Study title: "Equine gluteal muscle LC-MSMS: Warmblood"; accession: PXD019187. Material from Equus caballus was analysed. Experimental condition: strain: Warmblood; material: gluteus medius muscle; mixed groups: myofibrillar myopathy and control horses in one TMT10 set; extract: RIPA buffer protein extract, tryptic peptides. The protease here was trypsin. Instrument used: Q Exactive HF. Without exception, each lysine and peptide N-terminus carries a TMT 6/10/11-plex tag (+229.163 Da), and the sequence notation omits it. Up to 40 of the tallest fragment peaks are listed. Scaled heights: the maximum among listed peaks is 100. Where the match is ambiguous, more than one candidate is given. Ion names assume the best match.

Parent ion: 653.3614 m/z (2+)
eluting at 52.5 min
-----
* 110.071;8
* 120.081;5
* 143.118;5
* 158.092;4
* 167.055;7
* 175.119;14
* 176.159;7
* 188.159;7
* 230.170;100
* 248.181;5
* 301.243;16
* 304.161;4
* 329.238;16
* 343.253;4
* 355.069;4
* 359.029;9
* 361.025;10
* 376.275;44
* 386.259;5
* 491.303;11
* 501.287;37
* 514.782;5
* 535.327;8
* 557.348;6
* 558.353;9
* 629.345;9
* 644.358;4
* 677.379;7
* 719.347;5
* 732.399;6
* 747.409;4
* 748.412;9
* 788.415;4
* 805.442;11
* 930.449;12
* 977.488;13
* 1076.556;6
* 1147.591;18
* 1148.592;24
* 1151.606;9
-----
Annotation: 376.275 (y1 +K) | 491.303 (y2 +D) | 677.379 (y3 +W) | 805.442 (y4 +Q) | 977.488 (y6 +GD) | 329.238 (b1 +V) | 386.259 (b2 +G) | 501.287 (b3 +D) | 629.345 (b4 +Q) | 930.449 (b6 +WD) | 788.415 (y4-NH3) | 301.243 (a1) | 644.358 (prec-H2O++) | 230.170 (whole tag)
Putative IDs:
1. VGDQWDK (0.99)
PTMs: only the fixed ones; Theoretical neutral mass: 1304.7130 Da; Precursor error: -3.7 ppm; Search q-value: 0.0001; Protein match: Fibronectin (FN1, Q28377); Residues: 480-486; Taxon: Equus caballus; Measured neutral mass: 1304.708 Da; Order not fixed by the main ion series: none